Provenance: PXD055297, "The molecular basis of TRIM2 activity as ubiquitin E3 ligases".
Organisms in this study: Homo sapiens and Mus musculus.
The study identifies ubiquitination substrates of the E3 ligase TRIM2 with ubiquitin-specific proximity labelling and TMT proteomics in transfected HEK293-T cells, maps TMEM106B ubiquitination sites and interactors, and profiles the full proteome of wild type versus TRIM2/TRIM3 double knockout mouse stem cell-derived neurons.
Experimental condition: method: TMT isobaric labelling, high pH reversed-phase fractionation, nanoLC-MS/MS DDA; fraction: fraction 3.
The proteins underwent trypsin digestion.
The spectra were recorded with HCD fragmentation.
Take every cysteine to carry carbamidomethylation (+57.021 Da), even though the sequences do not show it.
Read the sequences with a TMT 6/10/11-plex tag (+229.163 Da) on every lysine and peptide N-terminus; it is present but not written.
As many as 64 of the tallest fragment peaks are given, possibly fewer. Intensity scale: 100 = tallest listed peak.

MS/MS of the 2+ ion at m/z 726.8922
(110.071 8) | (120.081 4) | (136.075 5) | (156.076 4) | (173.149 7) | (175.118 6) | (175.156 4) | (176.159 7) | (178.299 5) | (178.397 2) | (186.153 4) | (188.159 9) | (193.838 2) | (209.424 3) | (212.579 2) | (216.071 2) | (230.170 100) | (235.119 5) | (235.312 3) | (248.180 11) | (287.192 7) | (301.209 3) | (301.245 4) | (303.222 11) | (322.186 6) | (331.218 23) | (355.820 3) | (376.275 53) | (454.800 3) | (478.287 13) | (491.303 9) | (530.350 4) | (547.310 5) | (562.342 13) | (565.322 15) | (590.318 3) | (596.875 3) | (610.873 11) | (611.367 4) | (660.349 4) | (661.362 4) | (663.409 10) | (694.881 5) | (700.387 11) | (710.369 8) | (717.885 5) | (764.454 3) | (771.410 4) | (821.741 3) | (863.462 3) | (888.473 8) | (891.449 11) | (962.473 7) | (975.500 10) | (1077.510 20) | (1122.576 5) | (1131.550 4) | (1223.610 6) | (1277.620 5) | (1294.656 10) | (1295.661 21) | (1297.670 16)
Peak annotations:
mz,ion
376.275,y1
491.303,y2
562.342,y3
888.473,y5
975.500,y6
1122.576,y7
331.218,b1
478.287,b2
565.322,b3
891.449,b5
962.473,b6
1077.510,b7
547.310,b3-H2O
710.369,b4-H2O
303.222,a1
717.885,precursor-H2O++
120.081,F immonium
136.075,Y immonium
230.170,tag ion
Peptide call: TFSYYADK, 99%
Modifications: only the fixed ones | Matched intensity: 57% | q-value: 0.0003